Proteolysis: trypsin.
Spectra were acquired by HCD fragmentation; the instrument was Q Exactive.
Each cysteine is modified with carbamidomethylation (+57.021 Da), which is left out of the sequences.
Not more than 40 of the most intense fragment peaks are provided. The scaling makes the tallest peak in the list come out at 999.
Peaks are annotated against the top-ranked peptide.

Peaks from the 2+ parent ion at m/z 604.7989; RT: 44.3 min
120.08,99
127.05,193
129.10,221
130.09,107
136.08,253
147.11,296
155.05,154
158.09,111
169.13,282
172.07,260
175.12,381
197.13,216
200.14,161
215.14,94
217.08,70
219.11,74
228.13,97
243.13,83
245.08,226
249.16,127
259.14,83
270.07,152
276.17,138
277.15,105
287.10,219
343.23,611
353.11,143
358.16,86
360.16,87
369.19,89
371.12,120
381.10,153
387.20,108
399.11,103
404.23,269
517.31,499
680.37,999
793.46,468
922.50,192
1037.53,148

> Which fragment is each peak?
y1 +R at 175.12; y2 +T at 276.17; y3 +Q at 404.23; y4 +I at 517.31; y5 +Y at 680.37; y6 +L at 793.46; y7 +E at 922.50; y8 +D at 1037.53; b2 +GN at 172.07; b3 +D at 287.10; y1-NH3 at 158.09; y2-NH3 at 259.14; y3-NH3 at 387.20; b2-NH3 at 155.05; b3-NH3 at 270.07; b4-NH3 at 399.11; int. EL-CO at 215.14; int. DE-CO at 217.08; int. EL at 243.13; int. DE at 245.08; int. LY-CO at 249.16; int. LY at 277.15; int. DEL at 358.16; imm. Y at 136.08

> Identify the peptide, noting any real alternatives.
GNDELYIQTR [0.99]

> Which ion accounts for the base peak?
Identity of m/z 680.37: y5 - the last 5 residues (YIQTR), charge 1+.

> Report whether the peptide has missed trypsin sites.
None were missed.

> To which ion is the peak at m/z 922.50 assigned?
The ion observed at m/z 922.50 is y7. It represents the last 7 residues (ELYIQTR), charge 1+.

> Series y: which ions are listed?
y1, y2, y3, y4, y5, y6, y7 and y8.